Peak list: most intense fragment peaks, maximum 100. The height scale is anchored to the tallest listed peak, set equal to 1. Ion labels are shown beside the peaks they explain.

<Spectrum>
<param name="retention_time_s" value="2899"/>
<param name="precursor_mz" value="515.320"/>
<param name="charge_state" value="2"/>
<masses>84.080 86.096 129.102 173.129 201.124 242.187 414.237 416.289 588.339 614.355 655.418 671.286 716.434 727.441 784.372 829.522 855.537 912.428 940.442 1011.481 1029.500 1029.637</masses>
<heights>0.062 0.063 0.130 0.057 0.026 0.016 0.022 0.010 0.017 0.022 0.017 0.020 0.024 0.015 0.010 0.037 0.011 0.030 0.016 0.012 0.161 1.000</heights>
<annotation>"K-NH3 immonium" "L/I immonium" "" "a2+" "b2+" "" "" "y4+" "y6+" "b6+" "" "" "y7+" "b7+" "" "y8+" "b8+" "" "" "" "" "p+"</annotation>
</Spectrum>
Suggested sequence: SLLKGDLKGV
Assignment confidence: near certain, 99%
Formula: C46H84N12O14; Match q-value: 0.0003; Order not shown by the fragments: S1-L2, G5-D6, G9-V10

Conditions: Species sampled: Homo sapiens. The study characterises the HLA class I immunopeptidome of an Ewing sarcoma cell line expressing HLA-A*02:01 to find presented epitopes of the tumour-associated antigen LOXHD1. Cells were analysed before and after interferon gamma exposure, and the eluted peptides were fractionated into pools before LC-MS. Sample details: run type: fraction series; strain: SK-N-MC expressing HLA-A*02:01; material: cells; health: Ewing sarcoma; treatment: untreated; extract: HLA class I peptides (bb7.2 immunoprecipitation); fraction: 10. Enzyme: none (no digestion step). Recorded on Orbitrap Fusion.